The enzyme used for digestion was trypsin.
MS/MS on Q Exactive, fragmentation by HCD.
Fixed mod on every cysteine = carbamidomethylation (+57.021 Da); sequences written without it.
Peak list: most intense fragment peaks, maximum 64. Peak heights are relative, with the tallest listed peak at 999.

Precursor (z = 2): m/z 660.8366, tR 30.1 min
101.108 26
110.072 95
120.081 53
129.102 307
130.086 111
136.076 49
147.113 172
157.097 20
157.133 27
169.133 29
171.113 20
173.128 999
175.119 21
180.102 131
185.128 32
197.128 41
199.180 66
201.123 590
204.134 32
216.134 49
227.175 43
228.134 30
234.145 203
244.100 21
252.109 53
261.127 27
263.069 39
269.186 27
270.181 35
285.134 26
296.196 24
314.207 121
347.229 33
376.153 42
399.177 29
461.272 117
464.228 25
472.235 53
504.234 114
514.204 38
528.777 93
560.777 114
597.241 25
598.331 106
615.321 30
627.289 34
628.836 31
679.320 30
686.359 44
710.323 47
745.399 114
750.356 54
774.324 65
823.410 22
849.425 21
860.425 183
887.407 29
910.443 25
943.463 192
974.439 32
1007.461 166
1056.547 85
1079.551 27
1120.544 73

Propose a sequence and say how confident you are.
SLIM(+15.99)DFHNLSK (99%)

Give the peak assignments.
147.113 y1, 234.145 y2, 347.229 y3, 461.272 y4, 598.331 y5, 745.399 y6, 860.425 y7, 1007.461 y8, 504.234 y8²⁺, 1120.544 y9, 560.777 y9²⁺, 201.123 b2, 314.207 b3, 974.439 b8, 129.102 y1-H2O, 130.086 y1-NH3, 216.134 y2-H2O, 943.463 y8-CH4SO, 472.235 y8-CH4SO²⁺, 1056.547 y9-CH4SO, 528.777 y9-CH4SO²⁺, 296.196 b3-H2O, 910.443 b8-CH4SO, 173.128 a2, 628.836 prec-CH4SO²⁺, 199.180 internal LI-CO, 227.175 internal LI, 228.134 internal NL, 252.109 internal HN, 261.127 internal IM(+15.99), 263.069 internal M(+15.99)D, 285.134 internal FH, 376.153 internal IM(+15.99)D, 399.177 internal FHN, 514.204 internal DFHN, 101.108 imm. K, 110.072 imm. H, 120.081 imm. F

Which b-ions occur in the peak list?
b2, b3 and b8.

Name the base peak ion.
m/z 173.128 is identified as a2, representing the first 2 residues (SL), charge 1+, minus CO.